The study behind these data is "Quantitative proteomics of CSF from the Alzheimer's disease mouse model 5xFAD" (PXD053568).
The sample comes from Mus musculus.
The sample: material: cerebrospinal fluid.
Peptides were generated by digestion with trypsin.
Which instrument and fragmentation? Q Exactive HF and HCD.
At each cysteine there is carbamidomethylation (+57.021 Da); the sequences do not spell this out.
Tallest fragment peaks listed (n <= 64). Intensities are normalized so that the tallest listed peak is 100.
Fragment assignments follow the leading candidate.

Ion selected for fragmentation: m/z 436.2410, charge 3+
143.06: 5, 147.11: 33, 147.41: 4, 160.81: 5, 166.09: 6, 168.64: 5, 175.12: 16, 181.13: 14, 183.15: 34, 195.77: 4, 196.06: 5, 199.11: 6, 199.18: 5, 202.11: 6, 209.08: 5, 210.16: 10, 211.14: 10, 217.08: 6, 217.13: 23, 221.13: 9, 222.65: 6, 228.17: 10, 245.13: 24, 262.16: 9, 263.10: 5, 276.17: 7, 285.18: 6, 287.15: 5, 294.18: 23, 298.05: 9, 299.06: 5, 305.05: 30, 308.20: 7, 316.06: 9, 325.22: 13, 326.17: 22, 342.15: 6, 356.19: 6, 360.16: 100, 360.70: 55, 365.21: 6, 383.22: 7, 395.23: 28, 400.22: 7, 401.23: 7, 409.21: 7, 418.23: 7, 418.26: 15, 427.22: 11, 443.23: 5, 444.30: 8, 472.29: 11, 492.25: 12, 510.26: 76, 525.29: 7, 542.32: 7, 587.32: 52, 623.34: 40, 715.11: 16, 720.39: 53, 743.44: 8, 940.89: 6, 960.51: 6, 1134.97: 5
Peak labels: y1 +K at 147.11 | y2 +F at 294.18 | y3 +T at 395.23 | y4 +D at 510.26 | y5 +L at 623.34 | y6 +P at 720.39 | y6++ at 360.70 | b2 +KV at 228.17 | b3 +P at 325.22 | b4 +F at 472.29 | b5 +D at 587.32 | y2-H2O at 276.17 | y4-H2O at 492.25 | y7-H2O++ at 409.21 | b2-H2O at 210.16 | b2-NH3 at 211.14 | b3-NH3 at 308.20 | a4 at 444.30 | int. DT at 217.08 | int. PF-CO at 217.13 | int. PF at 245.13 | int. FD at 263.10 | int. DPL at 326.17 | int. PFD at 360.16 | int. PLDT at 427.22
Leading candidate: KVPFDPLDTFK
Posterior probability: 99%
Modifications: none
Formula: C63H95N13O17
Precursor mass error: +3.3 ppm
Explained intensity: 66%
Backbone bonds with an ion: 9 of 10
Precursor neutral mass: 1305.701 Da